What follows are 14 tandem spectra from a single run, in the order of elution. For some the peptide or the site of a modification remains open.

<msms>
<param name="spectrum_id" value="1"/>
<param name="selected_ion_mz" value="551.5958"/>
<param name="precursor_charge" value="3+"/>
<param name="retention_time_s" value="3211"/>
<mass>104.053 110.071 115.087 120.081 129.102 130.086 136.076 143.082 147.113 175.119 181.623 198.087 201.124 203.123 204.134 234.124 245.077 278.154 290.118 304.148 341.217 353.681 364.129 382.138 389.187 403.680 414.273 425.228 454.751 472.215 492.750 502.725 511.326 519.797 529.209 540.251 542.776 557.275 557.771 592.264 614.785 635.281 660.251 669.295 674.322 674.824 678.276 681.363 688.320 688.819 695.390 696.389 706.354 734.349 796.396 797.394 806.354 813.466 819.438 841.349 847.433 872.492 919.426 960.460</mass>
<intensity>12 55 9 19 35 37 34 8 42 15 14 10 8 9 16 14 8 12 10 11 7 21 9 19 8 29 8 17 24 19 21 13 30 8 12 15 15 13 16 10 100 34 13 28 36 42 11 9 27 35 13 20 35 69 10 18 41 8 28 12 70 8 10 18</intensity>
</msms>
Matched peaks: 614.79 is b10++, 847.43 is b7, 734.35 is b6, 110.07 is immonium H, 147.11 is y1, 806.35 is y6, 130.09 is y1-NH3, 129.10 is y1-H2O, 688.82 is b11++ iso1, 706.35 is a6, 635.28 is b5, 136.08 is immonium Y, 403.68 is y6++, 669.30 is y5, 819.44 is a7, 688.32 is b11++, 492.75 is b8++, 382.14 is int(HED), 120.08 is immonium F, 472.22 is b4, 425.23 is y3, 557.77 is b9++ iso1, 540.25 is y4, 557.28 is b9++, 278.15 is y2, 529.21 is int(HEDF), 104.05 is immonium M, 364.13 is int(HED-H2O), 245.08 is int(ED)
Proposed sequence: AERDYVIHEDFMK
Probability: 99%
Modified residues: none
Calculated monoisotopic mass: 1651.7664 Da
Backbone bonds with an ion: 9 of 12
Precursor neutral mass: 1651.766 Da

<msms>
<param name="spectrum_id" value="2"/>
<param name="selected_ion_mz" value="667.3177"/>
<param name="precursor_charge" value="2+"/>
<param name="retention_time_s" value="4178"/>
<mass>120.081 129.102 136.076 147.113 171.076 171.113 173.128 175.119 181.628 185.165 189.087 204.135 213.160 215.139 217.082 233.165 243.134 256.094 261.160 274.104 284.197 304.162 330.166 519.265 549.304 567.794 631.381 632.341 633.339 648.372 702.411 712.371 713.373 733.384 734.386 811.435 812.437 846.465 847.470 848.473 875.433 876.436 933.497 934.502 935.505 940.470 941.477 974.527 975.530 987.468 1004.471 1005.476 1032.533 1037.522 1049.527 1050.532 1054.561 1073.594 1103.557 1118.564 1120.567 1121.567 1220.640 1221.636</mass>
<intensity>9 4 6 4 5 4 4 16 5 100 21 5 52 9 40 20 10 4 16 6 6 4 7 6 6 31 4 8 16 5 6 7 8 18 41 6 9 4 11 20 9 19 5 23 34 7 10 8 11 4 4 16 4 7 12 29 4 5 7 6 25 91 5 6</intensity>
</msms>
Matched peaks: 217.08 is b2, 189.09 is a2, 875.43 is y7, 330.17 is b3, 712.37 is y6, 549.30 is y5, 136.08 is immonium Y, 811.44 is y7-CH4SO, 648.37 is y6-CH4SO, 147.11 is y1, 1004.47 is y8, 129.10 is y1-H2O
Proposed sequence: SEIEYYAM[Oxidation]LAK
Probability: 75%
Precursor neutral mass: 1332.621 Da

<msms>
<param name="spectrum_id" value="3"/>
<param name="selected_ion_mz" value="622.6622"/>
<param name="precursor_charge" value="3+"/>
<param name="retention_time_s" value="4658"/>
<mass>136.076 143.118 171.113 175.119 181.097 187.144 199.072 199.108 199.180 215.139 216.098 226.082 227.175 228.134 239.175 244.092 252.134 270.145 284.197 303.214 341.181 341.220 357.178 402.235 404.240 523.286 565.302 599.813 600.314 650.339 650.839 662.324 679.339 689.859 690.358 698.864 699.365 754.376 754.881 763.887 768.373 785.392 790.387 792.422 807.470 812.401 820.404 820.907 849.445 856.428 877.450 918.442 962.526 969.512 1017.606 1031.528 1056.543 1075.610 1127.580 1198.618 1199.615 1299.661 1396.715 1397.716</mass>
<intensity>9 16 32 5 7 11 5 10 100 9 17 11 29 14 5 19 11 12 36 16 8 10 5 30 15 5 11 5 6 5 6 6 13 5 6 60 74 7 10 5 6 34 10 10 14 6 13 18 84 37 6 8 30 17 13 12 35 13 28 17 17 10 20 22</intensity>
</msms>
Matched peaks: 199.18 is a2, 699.37 is y13++ iso1, 698.86 is y13++, 856.43 is y7, 1056.54 is y9, 785.39 is y6, 227.18 is b2, 1127.58 is y10, 1397.72 is y13 iso1, 1396.72 is y13, 244.09 is int(NE), 820.91 is y15++ iso1, 1199.62 is y11 iso1, 1198.62 is y11, 969.51 is y8, 216.10 is int(NE-CO), 303.21 is y2, 228.13 is int(IN), 820.40 is y15++, 270.15 is int(PTA), 226.08 is int(NE-H2O), 565.30 is y4, 252.13 is int(PTA-H2O), 341.22 is b3, 1299.66 is y12, 754.88 is y14-H2O++ iso1, 199.11 is int(PT), 792.42 is b8-H2O, 136.08 is immonium Y, 341.18 is int(PTAA), 181.10 is int(PT-H2O), 754.38 is y14-H2O++, 690.36 is y13-H2O++ iso1, 768.37 is y6-NH3, 600.31 is y11++ iso1, 650.84 is y12++ iso1, 357.18 is int(INE), 650.34 is y12++, 599.81 is y11++, 689.86 is y13-H2O++
Proposed sequence: IINEPTAASLAYGFDRK
Probability: 99%
Modified residues: none
Calculated monoisotopic mass: 1864.9683 Da
Backbone bonds with an ion: 12 of 16
Precursor neutral mass: 1864.965 Da
Probable second peptide in the scan: AVLIGINYPGTK (2+, m/z 623.36): 171.11 is b2, 284.20 is b3, 402.24 is y4, 679.34 is y6, 849.45 is y8, 962.53 is y9, 1075.61 is y10

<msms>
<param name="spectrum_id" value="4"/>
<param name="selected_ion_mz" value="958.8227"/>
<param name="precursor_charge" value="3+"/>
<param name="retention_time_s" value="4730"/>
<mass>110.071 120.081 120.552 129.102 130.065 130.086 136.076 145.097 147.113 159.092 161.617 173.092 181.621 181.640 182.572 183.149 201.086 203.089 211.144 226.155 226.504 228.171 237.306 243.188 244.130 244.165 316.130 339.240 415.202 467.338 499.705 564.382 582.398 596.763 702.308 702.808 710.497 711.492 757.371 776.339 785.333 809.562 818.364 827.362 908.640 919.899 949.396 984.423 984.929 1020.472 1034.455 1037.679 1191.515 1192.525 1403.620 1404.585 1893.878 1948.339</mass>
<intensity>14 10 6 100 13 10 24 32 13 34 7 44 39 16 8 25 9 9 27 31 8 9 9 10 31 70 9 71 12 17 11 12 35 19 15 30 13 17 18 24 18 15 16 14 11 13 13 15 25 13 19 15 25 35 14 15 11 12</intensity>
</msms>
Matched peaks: 129.10 is y1-H2O, 339.24 is int(KPL), 244.17 is y2, 173.09 is b2, 582.40 is y5, 1192.53 is b11 iso1, 159.09 is immonium W, 145.10 is a2, 226.16 is y2-H2O, 244.13 is b3, 1191.52 is b11, 136.08 is immonium Y, 467.34 is y4-H2O, 809.56 is y7, 702.31 is b13++, 1037.68 is y9, 110.07 is immonium H, 1403.62 is b13, 710.50 is y6, 147.11 is y1, 908.64 is y8, 130.09 is y1-NH3, 120.08 is immonium F
Proposed sequence: TAAYGHFGRDDPDFTWEVVKPLKPK
Probability: 90%
Modified residues: none
Calculated monoisotopic mass: 2873.4501 Da
Backbone bonds with an ion: 11 of 24
Protein: S-adenosylmethionine synthase 3 (METK3, Q9SJL8)
Protein positions: 365-389
Precursor neutral mass: 2873.446 Da

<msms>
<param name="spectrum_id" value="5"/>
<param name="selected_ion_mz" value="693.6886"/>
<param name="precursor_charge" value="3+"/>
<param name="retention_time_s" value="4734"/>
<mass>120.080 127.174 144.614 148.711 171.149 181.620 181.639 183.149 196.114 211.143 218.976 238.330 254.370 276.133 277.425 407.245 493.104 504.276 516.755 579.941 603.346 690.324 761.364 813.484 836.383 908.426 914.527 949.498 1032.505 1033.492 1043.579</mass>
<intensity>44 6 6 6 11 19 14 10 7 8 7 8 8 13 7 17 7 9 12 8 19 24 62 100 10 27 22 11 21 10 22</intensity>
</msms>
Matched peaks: 813.48 is y7, 761.36 is b7, 120.08 is immonium F, 908.43 is b8, 690.32 is b6, 914.53 is y8, 1043.58 is y9, 603.35 is y5, 407.25 is y7++, 276.13 is int(FQ), 183.15 is int(PI-CO), 504.28 is y4, 211.14 is int(PI)
Proposed sequence: RM[Oxidation]IGTDAFQETPIVEVTR
Probability: 90%
Modified residues: oxidation on M2
Calculated monoisotopic mass: 2078.0466 Da
Backbone bonds with an ion: 8 of 17
Precursor neutral mass: 2078.044 Da

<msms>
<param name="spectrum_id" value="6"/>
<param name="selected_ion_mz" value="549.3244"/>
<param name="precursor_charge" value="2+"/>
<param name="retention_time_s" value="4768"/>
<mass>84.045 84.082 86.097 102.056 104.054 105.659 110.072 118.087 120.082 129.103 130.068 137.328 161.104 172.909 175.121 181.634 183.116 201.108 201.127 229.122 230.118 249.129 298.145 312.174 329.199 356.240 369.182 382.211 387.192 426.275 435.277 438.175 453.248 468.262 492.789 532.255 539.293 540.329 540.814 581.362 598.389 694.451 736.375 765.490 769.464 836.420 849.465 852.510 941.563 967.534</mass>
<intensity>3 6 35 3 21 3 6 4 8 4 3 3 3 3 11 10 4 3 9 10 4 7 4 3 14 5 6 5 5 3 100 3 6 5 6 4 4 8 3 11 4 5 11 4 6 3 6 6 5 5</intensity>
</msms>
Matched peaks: 435.28 is y8++, 86.10 is immonium L/I, 329.20 is y3, 175.12 is y1, 581.36 is y5-NH3, 229.12 is b2, 201.13 is a2, 540.33 is precursor-H2O++, 492.79 is y9++, 852.51 is y8-NH3, 769.46 is b7, 369.18 is b4-H2O, 387.19 is b4, 694.45 is y6-NH3, 356.24 is y6++, 967.53 is y9-NH3, 765.49 is y7-NH3, 598.39 is y5, 298.15 is b3-H2O, 312.17 is y3-NH3, 540.81 is precursor-NH3++, 426.28 is y8-H2O++
Proposed sequence: IDSALLRPGR
Probability: 45%
Other candidates: LDSALLRPGR - 45%
Precursor neutral mass: 1096.634 Da

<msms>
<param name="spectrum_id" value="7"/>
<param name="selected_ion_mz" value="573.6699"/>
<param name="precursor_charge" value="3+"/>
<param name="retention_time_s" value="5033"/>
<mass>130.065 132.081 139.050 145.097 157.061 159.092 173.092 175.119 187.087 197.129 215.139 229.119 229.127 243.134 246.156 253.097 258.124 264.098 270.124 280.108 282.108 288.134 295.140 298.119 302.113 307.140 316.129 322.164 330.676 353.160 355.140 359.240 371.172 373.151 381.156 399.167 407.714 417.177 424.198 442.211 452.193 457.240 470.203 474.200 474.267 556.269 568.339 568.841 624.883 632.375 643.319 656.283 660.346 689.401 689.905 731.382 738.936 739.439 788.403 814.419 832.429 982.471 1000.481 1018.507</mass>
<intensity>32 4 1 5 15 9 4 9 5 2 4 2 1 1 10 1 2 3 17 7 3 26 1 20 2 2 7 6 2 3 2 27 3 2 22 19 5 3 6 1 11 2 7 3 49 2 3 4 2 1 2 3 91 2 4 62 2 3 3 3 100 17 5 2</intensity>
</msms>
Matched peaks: 215.14 is a2, 689.91 is y11++ iso1, 568.84 is y9++ iso1, 568.34 is y9++, 739.44 is y12++ iso1, 689.40 is y11++, 738.94 is y12++, 624.88 is y10++, 632.38 is y5, 243.13 is b2
Proposed sequence: ELVELPLRHPQLFK
Probability: 40%
Precursor neutral mass: 1717.988 Da
Probable second peptide in the scan: EWTAWDIAR (2+, m/z 574.28): 175.12 is y1, 246.16 is y2, 316.13 is b2, 359.24 is y3, 417.18 is b3, 474.27 is y4, 660.35 is y5, 731.38 is y6, 832.43 is y7, 1018.51 is y8

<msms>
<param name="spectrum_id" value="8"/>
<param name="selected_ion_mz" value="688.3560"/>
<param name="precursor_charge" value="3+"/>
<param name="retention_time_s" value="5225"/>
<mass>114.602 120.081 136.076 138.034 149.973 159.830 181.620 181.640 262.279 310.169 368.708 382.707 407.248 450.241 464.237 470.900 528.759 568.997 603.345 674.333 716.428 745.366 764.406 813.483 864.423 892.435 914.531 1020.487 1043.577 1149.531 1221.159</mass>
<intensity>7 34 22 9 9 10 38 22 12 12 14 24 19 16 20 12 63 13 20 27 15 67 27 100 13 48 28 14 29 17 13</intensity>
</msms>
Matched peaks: 813.48 is y7, 745.37 is b7, 892.44 is b8, 120.08 is immonium F, 1043.58 is y9, 914.53 is y8, 674.33 is b6, 603.35 is y5, 407.25 is y7++, 1149.53 is b10, 716.43 is y6, 1020.49 is b9
Proposed sequence: RMIGTDAFQETPIVEVTR
Probability: 90%
Modified residues: none
Calculated monoisotopic mass: 2062.0517 Da
Backbone bonds with an ion: 8 of 17
Precursor neutral mass: 2062.046 Da

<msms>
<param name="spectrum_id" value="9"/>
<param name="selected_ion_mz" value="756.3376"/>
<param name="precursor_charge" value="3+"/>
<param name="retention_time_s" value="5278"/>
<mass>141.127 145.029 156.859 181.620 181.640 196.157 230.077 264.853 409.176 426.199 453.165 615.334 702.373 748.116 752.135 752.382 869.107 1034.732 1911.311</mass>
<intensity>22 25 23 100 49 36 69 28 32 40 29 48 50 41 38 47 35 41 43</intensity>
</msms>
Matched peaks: 230.08 is b2, 702.37 is y6, 615.33 is y5, 426.20 is b4-H2O
Proposed sequence: DNLTLWTSDM[Oxidation]QDESPEEIK
Probability: 60%
Precursor neutral mass: 2265.991 Da

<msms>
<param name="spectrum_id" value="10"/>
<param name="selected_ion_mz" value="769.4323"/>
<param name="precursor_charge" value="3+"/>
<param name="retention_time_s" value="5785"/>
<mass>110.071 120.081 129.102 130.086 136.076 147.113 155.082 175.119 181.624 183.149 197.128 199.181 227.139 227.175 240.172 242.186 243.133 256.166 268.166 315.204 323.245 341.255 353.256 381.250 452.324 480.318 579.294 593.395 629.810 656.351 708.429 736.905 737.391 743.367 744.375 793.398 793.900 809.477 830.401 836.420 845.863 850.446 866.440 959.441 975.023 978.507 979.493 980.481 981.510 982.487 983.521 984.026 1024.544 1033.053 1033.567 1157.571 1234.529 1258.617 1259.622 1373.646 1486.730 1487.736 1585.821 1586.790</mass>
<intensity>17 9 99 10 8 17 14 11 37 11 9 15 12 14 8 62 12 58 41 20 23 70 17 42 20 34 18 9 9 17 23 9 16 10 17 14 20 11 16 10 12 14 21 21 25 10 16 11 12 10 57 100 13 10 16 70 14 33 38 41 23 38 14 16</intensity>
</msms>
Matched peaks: 984.03 is y18++ iso1, 341.26 is b3, 1157.57 is y10, 242.19 is b2, 983.52 is y18++, 381.25 is int(PGLL), 268.17 is int(PGL), 1373.65 is y12, 1259.62 is y11 iso1, 1487.74 is y13 iso1, 480.32 is int(PGLLV), 1258.62 is y11, 975.02 is y18-NH3++, 323.25 is b3-H2O, 1486.73 is y13, 866.44 is y7, 793.90 is y14++ iso1, 579.29 is y10++, 110.07 is immonium H, 737.39 is y6, 793.40 is y14++, 1585.82 is y14, 1024.54 is y19-NH3++, 175.12 is y1, 1033.05 is y19++, 120.08 is immonium F, 629.81 is y11++
Proposed sequence: LKVPGLLVIDTPGHESFTNLR
Probability: 90%
Other candidates: LKVPGILVIDTPGHESFTNLR - 5%
Modified residues: none
Calculated monoisotopic mass: 2305.2794 Da
Backbone bonds with an ion: 10 of 20
Precursor neutral mass: 2305.275 Da

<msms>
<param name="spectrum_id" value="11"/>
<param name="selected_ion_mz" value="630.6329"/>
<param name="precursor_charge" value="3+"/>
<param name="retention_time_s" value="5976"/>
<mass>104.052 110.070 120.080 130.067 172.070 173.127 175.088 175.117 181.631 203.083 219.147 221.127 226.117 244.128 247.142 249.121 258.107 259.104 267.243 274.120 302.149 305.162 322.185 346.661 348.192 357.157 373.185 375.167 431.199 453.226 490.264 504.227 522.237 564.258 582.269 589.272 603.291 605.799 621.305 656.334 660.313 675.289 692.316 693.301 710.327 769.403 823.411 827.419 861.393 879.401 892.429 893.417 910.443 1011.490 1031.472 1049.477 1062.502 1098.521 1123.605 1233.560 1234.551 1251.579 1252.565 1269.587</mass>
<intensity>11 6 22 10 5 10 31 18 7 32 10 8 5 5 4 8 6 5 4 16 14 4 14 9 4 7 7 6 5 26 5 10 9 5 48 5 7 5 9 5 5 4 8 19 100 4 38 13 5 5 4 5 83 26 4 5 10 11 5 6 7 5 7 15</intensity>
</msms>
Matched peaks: 710.33 is y5, 910.44 is y7, 582.27 is y4, 823.41 is y6, 203.08 is b2, 175.09 is a2, 453.23 is y3, 1011.49 is y8, 120.08 is immonium F, 693.30 is y5-NH3, 175.12 is y1, 274.12 is b3, 1269.59 is y11, 322.19 is y2, 104.05 is immonium M, 1098.52 is y9, 219.15 is int(FV-CO), 504.23 is b5-H2O, 522.24 is b5, 621.31 is b6, 346.66 is y5-H2O++, 692.32 is y5-H2O, 249.12 is int(TF), 221.13 is int(TF-CO), 603.29 is b6-H2O, 357.16 is b4-H2O, 1252.57 is y11-NH3, 375.17 is b4, 258.11 is int(QE), 226.12 is int(AAT-H2O), 1251.58 is y11-H2O, 879.40 is b9, 172.07 is int(GN), 564.26 is y4-H2O, 660.31 is b7-H2O, 893.42 is y7-NH3, 861.39 is b9-H2O, 1049.48 is b11-H2O, 259.10 is int(GNS), 244.13 is int(AAT), 305.16 is y2-NH3, 892.43 is y7-H2O, 247.14 is int(FV), 348.19 is int(TFV)
Proposed sequence: MAATFVGNSTSIQEMFR
Probability: 99%
Modified residues: none
Calculated monoisotopic mass: 1888.8812 Da
Backbone bonds with an ion: 14 of 16
Precursor neutral mass: 1888.877 Da

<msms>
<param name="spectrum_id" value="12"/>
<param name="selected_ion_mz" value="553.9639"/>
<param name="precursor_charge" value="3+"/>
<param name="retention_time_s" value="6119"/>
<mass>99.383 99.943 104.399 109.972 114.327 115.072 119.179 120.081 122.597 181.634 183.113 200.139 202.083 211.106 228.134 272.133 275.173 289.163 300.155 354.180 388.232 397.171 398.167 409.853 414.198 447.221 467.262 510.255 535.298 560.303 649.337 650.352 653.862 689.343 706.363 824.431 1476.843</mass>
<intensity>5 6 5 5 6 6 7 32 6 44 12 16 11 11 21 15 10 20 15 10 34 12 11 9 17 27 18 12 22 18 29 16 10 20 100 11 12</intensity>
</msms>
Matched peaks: 706.36 is y6, 388.23 is y3, 120.08 is immonium F, 649.34 is y5, 535.30 is y4, 228.13 is b2, 689.34 is y6-NH3, 289.16 is y2, 414.20 is b4, 200.14 is a2, 272.13 is y2-NH3, 300.16 is int(GEL), 397.17 is b4-NH3, 510.26 is b5-NH3, 202.08 is int(SN), 211.11 is b2-NH3
Proposed sequence: LNGELLSNLGNFVNR
Probability: 99%
Modified residues: none
Calculated monoisotopic mass: 1658.8740 Da
Backbone bonds with an ion: 7 of 14
Precursor neutral mass: 1658.870 Da

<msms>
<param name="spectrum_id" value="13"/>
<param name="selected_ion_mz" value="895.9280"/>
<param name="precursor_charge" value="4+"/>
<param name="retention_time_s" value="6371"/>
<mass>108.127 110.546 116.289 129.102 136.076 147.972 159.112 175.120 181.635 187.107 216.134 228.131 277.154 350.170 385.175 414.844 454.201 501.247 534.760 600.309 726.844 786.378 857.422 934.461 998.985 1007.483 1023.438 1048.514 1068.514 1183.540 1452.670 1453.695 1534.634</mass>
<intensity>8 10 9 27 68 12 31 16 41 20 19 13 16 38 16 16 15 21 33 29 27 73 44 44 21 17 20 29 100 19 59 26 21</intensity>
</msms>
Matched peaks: 1068.51 is y9, 786.38 is y6, 136.08 is immonium Y, 1452.67 is y13, 934.46 is y17++, 857.42 is y7, 350.17 is b3, 534.76 is y9++, 159.11 is a2, 1048.51 is y19++, 600.31 is y4, 726.84 is y13++, 998.99 is y18++, 501.25 is y3, 187.11 is b2, 1183.54 is y10, 216.13 is int(SK), 277.15 is int(YI), 175.12 is y1, 385.18 is y6-NH3++
Proposed sequence: SVYIDSTNVDDYLVESISKPATDPNAGEVYYR
Probability: 90%
Modified residues: none
Calculated monoisotopic mass: 3579.6893 Da
Backbone bonds with an ion: 13 of 31
Precursor neutral mass: 3579.683 Da

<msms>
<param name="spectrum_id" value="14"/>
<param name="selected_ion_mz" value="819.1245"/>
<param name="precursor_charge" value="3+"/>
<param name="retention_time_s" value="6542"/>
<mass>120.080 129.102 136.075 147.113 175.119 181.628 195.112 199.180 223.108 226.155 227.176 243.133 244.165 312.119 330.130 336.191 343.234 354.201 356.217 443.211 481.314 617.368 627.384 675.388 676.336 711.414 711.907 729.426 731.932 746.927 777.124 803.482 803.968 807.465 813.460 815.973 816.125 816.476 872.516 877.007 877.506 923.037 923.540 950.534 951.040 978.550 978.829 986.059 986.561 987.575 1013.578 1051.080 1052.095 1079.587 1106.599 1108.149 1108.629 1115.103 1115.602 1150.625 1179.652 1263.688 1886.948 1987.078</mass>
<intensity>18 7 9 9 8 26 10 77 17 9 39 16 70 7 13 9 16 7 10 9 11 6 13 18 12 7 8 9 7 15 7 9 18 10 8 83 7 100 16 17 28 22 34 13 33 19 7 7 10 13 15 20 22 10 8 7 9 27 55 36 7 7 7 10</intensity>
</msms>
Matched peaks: 199.18 is a2, 244.17 is y2, 1115.60 is y21++ iso1, 227.18 is b2, 877.51 is y17++ iso1, 1115.10 is y21++, 120.08 is immonium F, 877.01 is y17++, 343.23 is y3, 746.93 is y15++, 330.13 is int(EEA), 950.53 is y18++, 986.56 is y19++ iso1, 356.22 is b3, 443.21 is int(IEEA), 803.48 is y16++, 226.16 is y2-H2O, 147.11 is y1, 1106.60 is b21++, 813.46 is precursor-NH3+++, 711.41 is y14++, 129.10 is y1-H2O, 312.12 is int(EEA-H2O), 986.06 is y19++, 617.37 is y12++
Proposed sequence: IIEEAFFLATSGRPGPVLVDVPK
Probability: 99%
Modified residues: none
Calculated monoisotopic mass: 2454.3522 Da
Backbone bonds with an ion: 12 of 22
Precursor neutral mass: 2454.352 Da

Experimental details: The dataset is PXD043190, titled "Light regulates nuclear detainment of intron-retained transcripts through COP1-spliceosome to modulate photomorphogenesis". This one is from Arabidopsis thaliana. Sample conditions: genotype: DCS3 overexpression (HA tag); treatment: immunoprecipitation bait DCS3 (HA tag). enzyme=trypsin. Instrument: Orbitrap Fusion (fragmentation by HCD).